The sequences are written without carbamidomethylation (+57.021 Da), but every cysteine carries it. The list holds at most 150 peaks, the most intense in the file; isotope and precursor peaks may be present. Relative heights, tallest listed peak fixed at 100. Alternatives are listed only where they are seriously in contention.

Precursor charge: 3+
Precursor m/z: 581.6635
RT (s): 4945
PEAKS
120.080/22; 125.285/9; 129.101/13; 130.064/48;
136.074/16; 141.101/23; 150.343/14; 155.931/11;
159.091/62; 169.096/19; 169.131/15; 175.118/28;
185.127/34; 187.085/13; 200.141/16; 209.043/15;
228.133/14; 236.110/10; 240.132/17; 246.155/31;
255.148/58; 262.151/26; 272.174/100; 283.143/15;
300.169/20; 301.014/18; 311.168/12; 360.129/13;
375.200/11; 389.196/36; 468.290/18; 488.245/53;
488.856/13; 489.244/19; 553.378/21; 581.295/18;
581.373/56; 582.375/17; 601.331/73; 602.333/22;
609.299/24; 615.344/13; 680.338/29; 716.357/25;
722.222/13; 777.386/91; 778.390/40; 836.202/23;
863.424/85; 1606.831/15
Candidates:
1) IAIIGASIGGLPAAYEAR	90%
Modifications: none; Formula: C79H131N21O23; Backbone bonds with an ion: 7 of 17; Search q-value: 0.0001; Protein match: Sulfide-quinone reductase (sqr, A0A0K2GHC5); Neutral mass: 1741.969 Da; Residues whose order the peaks leave open: I1-A2, I3-L11, A14-Y15
Peak identities: 136.074: immonium Y; 175.118: y1; 185.127: b2; 228.133: internal IGG; 240.132: internal PAA; 246.155: y2; 375.200: y3; 389.196: y7^2+; 609.299: y5; 680.338: y6; 777.386: y7; 778.390: y7 13C
Looks chimeric with: WLFDIPESR, charge 2, m/z 581.80; its peaks: 262.151: y2; 300.169: b2; 488.245: y4; 601.331: y5; 716.357: y6; 863.424: y7

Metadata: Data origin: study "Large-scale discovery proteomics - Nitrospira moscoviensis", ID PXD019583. Organism(s): Nitrospira moscoviensis. The peptides result from digestion with trypsin. What were the spectra measured on? Q Exactive.